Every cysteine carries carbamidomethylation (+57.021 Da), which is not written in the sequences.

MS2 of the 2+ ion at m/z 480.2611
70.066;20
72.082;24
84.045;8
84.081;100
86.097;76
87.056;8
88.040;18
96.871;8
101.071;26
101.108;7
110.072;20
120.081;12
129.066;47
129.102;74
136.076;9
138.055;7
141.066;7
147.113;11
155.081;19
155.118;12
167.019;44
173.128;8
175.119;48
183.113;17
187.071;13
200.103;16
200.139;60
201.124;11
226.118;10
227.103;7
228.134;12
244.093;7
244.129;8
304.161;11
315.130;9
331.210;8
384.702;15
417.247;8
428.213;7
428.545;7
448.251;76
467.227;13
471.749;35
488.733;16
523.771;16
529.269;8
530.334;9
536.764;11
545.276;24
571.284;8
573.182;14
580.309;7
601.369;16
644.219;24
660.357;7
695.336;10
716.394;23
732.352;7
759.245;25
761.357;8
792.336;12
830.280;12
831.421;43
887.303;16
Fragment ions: 175.119 [y1] | 304.161 [y2] | 417.247 [y3] | 530.334 [y4] | 601.369 [y5] | 716.394 [y6] | 831.421 [y7] | 244.129 [b2] | 226.118 [b2-H2O] | 227.103 [b2-NH3] | 101.108 [a1] | 471.749 [parent-NH3 2+] | 84.045 [immonium E-H2O] | 84.081 [immonium K-NH3] | 86.097 [immonium L/I] | 88.040 [immonium D]
Shortlist:
1. KDDALIER (99%)
Elemental formula: C40H70N12O15
Theoretical neutral mass: 958.5084 Da
Matched intensity: 33%
Bonds covered: 7 of 7
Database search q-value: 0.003
Peptide ends: one end was not made by the enzyme

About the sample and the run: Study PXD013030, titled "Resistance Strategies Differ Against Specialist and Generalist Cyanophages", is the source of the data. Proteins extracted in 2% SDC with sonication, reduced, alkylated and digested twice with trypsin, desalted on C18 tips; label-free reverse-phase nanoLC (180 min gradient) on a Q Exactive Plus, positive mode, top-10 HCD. Sample details: organism: Synechococcus; treatment: cyanophage infection. The protease used was trypsin. Fragmentation | HCD.